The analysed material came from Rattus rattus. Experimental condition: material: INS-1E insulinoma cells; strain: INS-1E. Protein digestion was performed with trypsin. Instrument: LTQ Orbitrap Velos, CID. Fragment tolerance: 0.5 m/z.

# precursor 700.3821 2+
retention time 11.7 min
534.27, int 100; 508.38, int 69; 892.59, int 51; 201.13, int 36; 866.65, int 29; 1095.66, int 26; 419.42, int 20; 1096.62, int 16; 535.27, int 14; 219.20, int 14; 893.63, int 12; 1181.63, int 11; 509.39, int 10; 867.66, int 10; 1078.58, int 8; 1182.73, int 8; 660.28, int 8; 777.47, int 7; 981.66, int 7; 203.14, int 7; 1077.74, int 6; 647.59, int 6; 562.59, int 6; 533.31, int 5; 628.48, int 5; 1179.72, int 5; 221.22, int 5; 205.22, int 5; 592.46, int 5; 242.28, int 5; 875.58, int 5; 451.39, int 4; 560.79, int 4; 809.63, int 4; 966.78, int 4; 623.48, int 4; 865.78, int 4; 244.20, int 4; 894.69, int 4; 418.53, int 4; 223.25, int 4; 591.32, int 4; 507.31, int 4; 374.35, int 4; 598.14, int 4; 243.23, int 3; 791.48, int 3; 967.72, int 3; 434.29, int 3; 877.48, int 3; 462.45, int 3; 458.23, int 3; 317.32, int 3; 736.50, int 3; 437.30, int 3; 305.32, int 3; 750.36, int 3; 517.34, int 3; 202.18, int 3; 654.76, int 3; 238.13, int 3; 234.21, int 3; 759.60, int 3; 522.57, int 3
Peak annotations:
* 451.39 = y1+
* 508.38 = y2+
* 623.48 = y3+
* 809.63 = y5+
* 866.65 = y6+
* 981.66 = y7+
* 419.42 = b1+
* 534.27 = b2+
* 777.47 = b5+
* 892.59 = b6+
* 517.34 = b2-NH3+
* 759.60 = b5-H2O+
* 875.58 = b6-NH3+
* 509.39 = y2+ isotope
* 535.27 = b2+ isotope
* 867.66 = y6+ isotope
* 893.63 = b6+ isotope
Match: [+304.2054]-NDGSVN[+0.9840]GK[+304.2054]
How sure: high, 99%
Modified residues: an iTRAQ 8-plex tag on the N-terminus, deamidation on N6 and an iTRAQ 8-plex tag on K8; Molecular formula: C44[13C]14H98N16[15N]2O21; Explained intensity: 56%; Cleavages seen: 6 of 7; Residues the ladder does not order: S4-V5